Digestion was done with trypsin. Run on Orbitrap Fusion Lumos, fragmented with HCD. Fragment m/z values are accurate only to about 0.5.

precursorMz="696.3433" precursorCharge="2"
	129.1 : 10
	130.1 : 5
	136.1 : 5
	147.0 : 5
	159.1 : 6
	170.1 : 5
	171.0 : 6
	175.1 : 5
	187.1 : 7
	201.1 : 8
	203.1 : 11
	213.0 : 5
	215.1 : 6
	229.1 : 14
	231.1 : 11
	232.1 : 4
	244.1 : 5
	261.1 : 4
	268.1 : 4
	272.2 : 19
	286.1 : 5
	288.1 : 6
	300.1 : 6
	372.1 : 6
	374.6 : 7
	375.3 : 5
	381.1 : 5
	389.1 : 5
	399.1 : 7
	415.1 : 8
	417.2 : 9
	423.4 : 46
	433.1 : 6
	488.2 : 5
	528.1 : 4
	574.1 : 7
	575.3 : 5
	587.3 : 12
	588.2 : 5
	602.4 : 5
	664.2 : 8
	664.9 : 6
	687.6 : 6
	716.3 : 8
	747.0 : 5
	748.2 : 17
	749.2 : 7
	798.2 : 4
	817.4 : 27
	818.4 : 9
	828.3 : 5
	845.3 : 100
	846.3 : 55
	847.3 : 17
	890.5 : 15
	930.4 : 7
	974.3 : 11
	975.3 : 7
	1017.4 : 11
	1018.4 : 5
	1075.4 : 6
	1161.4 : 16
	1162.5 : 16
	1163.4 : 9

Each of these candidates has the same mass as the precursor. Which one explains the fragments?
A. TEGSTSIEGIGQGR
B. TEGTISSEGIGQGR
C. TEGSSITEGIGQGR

C

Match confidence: firm, 99%
Assigned peaks: 175.1 = y_1, 232.1 = y_2, 417.2 = y_4, 587.3 = y_6, 716.3 = y_7, 817.4 = y_8, 930.4 = y_9, 1017.4 = y_10, 1161.4 = y_12, 231.1 = b_2, 288.1 = b_3, 215.1 = y_2-NH3, 399.1 = y_4-H2O, 213.0 = b_2-H2O, 845.3 = b_9-NH3, 203.1 = a_2, 588.2 = y_6 M+1, 818.4 = y_8 M+1, 846.3 = b_9-NH3 M+1, 1018.4 = y_10 M+1